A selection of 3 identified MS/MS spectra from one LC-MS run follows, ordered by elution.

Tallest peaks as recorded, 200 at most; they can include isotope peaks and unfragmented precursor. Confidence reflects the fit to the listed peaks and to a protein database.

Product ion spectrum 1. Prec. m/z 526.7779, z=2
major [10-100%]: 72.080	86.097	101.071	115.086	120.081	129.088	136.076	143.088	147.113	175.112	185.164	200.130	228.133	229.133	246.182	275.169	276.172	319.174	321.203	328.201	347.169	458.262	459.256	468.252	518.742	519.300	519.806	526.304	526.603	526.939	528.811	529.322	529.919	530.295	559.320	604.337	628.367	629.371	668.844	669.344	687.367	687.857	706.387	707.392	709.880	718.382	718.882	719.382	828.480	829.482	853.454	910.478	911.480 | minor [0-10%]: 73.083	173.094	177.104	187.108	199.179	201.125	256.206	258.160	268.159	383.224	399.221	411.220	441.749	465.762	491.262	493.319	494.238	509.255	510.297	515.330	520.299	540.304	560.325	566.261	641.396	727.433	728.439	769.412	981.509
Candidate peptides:
1. AAGFFGNLQK - very high
Ions assigned:
86.097  imm(L/I)
101.071  imm(Q)
115.086  a2+
120.081  imm(F)
147.113  y1+
275.169  y2+
319.174  a4+
347.169  b4+
491.262  y9++
494.238  b5+
559.320  y5+
560.325  y5+ 13C
706.387  y6+
707.392  y6+ 13C
853.454  y7+
910.478  y8+
911.480  y8+ 13C
981.509  y9+

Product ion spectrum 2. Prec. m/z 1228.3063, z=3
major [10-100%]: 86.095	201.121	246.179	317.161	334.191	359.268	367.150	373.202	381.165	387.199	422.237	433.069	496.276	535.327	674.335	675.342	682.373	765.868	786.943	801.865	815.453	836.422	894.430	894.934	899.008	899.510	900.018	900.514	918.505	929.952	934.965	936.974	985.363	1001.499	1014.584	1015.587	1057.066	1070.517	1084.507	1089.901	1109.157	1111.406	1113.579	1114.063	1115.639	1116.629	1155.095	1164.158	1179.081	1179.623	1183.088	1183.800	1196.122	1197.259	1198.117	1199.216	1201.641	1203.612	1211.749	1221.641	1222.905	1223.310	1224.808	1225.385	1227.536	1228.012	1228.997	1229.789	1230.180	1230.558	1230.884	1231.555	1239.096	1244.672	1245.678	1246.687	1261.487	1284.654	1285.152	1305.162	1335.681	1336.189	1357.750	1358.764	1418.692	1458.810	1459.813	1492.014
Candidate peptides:
1. GNTLGLSLGFSHPVDYEVPAGITIETPSQTEIIVK - high
Ions assigned:
86.095  imm(L/I)
246.179  y2+
359.268  y3+
894.430  b17++
894.934  b17++ 13C
899.008  y17++
899.510  y17++ 13C
900.018  y17++ 13C2
900.514  y17++ 13C3
934.965  b18-H2O++
1014.584  y9+
1015.587  y9+ 13C
1115.639  y10+
1155.095  b23-NH3++
1201.641  y22++
1244.672  y11+
1245.678  y11+ 13C
1246.687  y11+ 13C2
1284.654  b25++
1285.152  b25++ 13C
1357.750  y12+
1358.764  y12+ 13C
1418.692  b28-NH3++
1458.810  y13+
1459.813  y13+ 13C

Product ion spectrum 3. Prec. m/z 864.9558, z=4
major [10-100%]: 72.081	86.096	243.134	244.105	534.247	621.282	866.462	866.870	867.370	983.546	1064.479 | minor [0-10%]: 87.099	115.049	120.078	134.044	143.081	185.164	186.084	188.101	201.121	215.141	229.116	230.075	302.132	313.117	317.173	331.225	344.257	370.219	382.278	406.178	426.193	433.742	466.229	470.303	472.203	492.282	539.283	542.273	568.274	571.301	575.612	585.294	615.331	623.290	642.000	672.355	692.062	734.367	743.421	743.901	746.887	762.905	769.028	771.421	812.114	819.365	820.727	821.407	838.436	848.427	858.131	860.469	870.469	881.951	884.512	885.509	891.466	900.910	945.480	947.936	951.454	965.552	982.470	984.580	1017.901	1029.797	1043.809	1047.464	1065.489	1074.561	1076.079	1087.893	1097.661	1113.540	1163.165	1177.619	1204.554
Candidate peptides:
1. IETAVTGVLVIENDIETLAANLINESISSQDGK - high
Ions assigned:
72.081  imm(V)
86.096  imm(L/I)
87.099  imm(L/I) 13C
143.081  internal-AA
201.121  internal-VT
215.141  a2+
229.116  internal-DI
230.075  internal-ND
243.134  b2+
302.132  y3-NH3+
472.203  internal-IEND
534.247  y5+
615.331  b6+
621.282  y6+
672.355  b7+
734.367  y7+
771.421  b8+
821.407  y8+
860.469  prec-H2O++++
884.512  b9+
885.509  b9+ 13C
945.480  y18++
965.552  b10-H2O+
1047.464  y10-NH3+
1064.479  y10+
1065.489  y10+ 13C

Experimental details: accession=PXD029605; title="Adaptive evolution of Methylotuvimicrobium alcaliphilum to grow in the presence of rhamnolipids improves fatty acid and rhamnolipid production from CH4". Sample species: Methylotuvimicrobium alcaliphilum 20Z. Recorded for this sample: material: cells; medium: Pi medium with methane. The proteins had been digested by trypsin. Instrument used: 6550 iFunnel Q-TOF LC/MS.